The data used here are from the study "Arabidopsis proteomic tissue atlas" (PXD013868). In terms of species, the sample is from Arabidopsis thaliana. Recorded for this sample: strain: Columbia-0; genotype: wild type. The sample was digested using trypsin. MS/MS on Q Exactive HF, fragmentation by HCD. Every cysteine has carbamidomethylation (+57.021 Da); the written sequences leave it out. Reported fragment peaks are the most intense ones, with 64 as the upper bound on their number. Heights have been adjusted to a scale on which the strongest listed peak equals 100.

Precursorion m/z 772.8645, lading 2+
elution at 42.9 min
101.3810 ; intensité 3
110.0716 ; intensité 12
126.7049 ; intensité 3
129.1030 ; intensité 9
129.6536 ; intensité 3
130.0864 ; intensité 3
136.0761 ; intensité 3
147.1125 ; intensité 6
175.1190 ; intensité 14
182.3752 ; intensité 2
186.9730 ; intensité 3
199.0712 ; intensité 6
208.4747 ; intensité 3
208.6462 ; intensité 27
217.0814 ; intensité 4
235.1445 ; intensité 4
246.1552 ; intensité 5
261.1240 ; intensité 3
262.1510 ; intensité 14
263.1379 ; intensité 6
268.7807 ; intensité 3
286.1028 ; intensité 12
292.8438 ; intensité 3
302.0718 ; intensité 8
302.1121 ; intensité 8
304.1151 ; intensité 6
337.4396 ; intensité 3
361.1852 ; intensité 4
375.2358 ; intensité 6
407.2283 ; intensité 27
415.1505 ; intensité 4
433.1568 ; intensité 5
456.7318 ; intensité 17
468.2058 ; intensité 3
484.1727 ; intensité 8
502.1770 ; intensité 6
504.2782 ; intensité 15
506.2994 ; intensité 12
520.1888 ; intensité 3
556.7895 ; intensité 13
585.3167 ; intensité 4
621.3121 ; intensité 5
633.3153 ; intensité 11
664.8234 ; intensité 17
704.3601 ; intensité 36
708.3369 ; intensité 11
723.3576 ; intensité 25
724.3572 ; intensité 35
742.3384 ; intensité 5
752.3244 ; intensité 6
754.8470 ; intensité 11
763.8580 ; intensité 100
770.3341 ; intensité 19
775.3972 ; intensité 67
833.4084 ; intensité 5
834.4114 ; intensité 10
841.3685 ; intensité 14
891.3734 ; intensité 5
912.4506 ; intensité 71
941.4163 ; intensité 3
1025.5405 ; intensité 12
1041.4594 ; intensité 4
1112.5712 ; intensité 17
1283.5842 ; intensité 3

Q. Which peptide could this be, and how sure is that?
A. ESSESLHAAEEISR
Confidence: confident

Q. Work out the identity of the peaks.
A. 110.07 immonium H | 175.12 y1 | 199.07 b2-18 | 217.08 b2 | 262.15 y2 | 286.10 b3-18 | 304.12 b3 | 375.24 y3 | 415.15 b4-18 | 433.16 b4 | 456.73 y8(2+) | 502.18 b5-18 | 504.28 y4 | 520.19 b5 | 556.79 y10(2+) | 621.31 y11(2+) | 633.32 y5 | 664.82 y12(2+) | 704.36 y6 | 708.34 y13(2+) | 742.34 a7 | 752.32 b7-18 | 763.86 parent-18(2+) | 770.33 b7 | 775.40 y7 | 841.37 b8 | 912.45 y8 | 1025.54 y9 | 1041.46 b10 | 1112.57 y10 | 1283.58 b12

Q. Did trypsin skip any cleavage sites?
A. Count: 0.

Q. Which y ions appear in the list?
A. y1, y2, y3, y4, y5, y6, y7, y8, y9, y10, y11, y12 and y13.